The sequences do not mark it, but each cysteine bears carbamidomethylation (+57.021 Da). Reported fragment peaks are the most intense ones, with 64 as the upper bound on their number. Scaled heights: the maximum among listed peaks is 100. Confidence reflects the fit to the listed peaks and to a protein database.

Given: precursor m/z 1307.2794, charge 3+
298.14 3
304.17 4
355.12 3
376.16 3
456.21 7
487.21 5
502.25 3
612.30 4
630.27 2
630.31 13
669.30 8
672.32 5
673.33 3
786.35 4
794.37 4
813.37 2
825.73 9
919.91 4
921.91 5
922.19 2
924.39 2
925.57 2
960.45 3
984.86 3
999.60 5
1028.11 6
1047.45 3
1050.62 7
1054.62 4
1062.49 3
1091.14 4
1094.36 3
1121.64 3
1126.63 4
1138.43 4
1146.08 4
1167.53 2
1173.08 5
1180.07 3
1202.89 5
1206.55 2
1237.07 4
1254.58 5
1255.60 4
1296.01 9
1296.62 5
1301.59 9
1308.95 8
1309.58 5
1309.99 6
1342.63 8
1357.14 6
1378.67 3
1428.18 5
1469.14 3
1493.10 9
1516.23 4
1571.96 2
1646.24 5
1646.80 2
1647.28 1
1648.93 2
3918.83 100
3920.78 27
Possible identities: {"SEVASGVSSSSSTPAITDHAPLPEEAPTQSVSDCYTVR": 0.60, "another sequence or form": 0.40}
Precursor neutral mass: 3918.816 Da
Matched peaks: 630.31 [b7] | 1301.59 [p-17^3+] | 456.21 [b5-18] | 1428.18 [y26^2+] | 1254.58 [b26^2+] | 1237.07 [y22^2+] | 612.30 [b7-18] | 786.35 [b9-18] | 919.91 [y16^2+] | 1047.45 [b12-18] | 298.14 [b3-18] | 813.37 [y6]

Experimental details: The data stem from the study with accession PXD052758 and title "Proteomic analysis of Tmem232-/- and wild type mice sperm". The sample was taken from Mus musculus. Conditions of this sample: material: sperm from caudal epididymis; time: 8 weeks old; multiplexed genotypes: Tmem232 knockout and wild type. The protein sample was treated with trypsin for digestion. Source instrument: timsTOF Pro. The peak lists were processed by MaxQuant, which moves fragments of known charge to their 1+ m/z.